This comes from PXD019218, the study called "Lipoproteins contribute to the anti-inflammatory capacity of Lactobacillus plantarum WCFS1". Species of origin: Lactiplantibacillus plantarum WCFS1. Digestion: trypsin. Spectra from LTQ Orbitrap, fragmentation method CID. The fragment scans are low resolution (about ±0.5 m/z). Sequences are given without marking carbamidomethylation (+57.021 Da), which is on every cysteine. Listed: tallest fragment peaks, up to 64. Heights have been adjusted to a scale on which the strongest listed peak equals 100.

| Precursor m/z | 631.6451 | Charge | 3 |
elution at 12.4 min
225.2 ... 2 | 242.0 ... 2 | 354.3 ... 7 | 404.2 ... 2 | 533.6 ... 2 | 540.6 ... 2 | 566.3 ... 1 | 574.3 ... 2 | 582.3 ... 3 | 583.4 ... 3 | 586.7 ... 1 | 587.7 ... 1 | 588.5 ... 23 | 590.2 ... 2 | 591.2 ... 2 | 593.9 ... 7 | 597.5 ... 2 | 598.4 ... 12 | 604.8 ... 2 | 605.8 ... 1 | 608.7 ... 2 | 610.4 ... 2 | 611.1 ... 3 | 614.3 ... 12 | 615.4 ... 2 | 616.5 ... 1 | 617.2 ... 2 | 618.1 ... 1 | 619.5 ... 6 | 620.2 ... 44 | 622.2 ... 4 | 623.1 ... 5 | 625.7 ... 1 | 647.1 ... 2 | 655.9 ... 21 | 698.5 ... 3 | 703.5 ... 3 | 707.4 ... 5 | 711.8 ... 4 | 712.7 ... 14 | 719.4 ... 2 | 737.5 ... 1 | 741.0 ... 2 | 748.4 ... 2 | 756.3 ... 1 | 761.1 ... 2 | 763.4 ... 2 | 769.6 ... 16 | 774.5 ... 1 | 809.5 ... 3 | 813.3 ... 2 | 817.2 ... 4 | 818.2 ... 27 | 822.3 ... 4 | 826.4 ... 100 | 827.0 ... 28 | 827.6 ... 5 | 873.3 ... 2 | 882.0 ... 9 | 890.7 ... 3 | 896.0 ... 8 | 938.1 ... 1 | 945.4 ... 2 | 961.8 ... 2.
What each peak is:
mz,ion
620.2,y5
707.4,y6
354.3,y6++
822.3,y7
598.4,y10++
655.9,y11++
712.7,y12++
769.6,y13++
826.4,y14++
890.7,y15++
242.0,b2
583.4,b5
698.5,b6
809.5,b14++
225.2,b2-NH3
Proposed peptide: LQNNIDNMKDSSEKTR - 0.99
Modifications: none
Theoretical neutral mass: 1891.9058 Da
Intensity explained: 54%
Taxon: Lactiplantibacillus plantarum
Order not fixed by the main ion series: N7-K9, S12-K14, T15-R16